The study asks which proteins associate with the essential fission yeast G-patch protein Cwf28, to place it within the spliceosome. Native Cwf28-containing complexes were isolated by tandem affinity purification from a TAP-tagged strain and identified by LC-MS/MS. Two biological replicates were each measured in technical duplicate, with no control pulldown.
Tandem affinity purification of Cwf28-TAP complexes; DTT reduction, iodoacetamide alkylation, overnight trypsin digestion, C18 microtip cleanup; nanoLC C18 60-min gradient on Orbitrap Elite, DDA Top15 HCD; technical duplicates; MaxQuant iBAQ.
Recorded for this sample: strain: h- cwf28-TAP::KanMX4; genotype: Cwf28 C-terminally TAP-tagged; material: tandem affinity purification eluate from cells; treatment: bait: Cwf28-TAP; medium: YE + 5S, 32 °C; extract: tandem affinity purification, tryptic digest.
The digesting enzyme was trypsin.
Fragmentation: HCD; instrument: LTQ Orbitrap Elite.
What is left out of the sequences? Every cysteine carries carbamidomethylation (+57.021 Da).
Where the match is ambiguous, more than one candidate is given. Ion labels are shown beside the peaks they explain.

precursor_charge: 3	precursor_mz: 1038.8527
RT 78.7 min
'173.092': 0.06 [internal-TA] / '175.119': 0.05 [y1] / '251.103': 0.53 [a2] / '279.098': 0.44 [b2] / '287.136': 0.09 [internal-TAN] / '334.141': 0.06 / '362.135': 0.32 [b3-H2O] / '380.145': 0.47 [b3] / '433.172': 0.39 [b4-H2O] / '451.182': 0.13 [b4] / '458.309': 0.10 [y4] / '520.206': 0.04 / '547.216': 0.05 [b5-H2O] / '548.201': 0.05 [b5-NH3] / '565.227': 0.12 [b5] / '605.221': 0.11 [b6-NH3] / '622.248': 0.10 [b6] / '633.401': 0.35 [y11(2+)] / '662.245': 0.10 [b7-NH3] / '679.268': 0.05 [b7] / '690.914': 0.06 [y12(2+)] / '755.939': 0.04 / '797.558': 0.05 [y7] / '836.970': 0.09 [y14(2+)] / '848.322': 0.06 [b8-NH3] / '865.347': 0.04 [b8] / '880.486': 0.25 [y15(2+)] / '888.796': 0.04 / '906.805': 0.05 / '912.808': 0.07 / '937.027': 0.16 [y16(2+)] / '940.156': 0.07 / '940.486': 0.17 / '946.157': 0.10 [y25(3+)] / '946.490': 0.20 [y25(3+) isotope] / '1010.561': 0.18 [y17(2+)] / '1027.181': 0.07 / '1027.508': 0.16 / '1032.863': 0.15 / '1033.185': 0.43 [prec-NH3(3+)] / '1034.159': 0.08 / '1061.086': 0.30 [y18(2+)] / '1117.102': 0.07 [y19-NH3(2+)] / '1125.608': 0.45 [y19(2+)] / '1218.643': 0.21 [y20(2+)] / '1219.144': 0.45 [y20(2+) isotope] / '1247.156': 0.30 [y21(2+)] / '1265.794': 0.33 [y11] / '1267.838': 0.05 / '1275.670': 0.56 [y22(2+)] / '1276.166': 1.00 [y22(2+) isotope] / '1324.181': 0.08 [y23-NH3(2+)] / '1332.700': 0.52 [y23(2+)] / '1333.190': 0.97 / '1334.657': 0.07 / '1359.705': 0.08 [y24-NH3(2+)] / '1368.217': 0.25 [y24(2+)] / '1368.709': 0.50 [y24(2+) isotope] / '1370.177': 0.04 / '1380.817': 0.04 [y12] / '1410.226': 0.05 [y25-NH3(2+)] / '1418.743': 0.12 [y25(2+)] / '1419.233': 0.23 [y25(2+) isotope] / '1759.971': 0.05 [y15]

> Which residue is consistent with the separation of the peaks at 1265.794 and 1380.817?
Measured gap 115.023 versus residue mass 115.027: a match to aspartate (D).

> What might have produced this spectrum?
DYTANGGWETFLSYEDPKQDILIGLLR
Confidence: confident, 99%
Alternative assignments: none close